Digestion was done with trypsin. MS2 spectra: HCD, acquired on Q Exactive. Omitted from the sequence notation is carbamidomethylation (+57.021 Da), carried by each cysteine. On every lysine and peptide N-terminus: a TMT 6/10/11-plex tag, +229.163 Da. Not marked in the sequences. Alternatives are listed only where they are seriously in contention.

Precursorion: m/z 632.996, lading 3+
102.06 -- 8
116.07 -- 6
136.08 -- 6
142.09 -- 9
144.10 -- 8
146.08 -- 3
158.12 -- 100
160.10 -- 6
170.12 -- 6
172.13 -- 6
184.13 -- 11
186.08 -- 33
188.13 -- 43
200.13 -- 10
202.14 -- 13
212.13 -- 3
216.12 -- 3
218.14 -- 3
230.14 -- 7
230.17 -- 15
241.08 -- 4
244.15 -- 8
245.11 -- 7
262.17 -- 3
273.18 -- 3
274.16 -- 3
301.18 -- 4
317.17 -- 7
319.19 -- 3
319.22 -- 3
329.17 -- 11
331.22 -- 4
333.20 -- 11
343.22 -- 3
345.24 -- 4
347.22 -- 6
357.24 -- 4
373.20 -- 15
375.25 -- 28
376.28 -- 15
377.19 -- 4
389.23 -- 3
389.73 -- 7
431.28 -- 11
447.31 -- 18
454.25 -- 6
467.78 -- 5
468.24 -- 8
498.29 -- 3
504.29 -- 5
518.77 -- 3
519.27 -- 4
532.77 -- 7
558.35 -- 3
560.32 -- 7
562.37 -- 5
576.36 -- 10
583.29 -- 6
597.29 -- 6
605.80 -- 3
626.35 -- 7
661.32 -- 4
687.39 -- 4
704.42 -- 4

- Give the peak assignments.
  376.28 y1 | 447.31 y2 | 576.36 y3 | 704.42 y4 | 468.24 b5^2 | 532.77 b6^2 | 597.29 b7^2 | 661.32 b8^2 | 558.35 y3-H2O | 687.39 y4-NH3 | 498.29 b2-NH3 | 626.35 b3-NH3 | 102.06 Imm-E | 136.08 Imm-Y | 230.17 whole tag

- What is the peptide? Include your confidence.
  REQYEEEQEAK - 99%

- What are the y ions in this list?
  y1, y2, y3 and y4.

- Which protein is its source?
  Myosin-4 (Myh4, Q5SX39), residues 1348 to 1358 (shared; other genes: 1).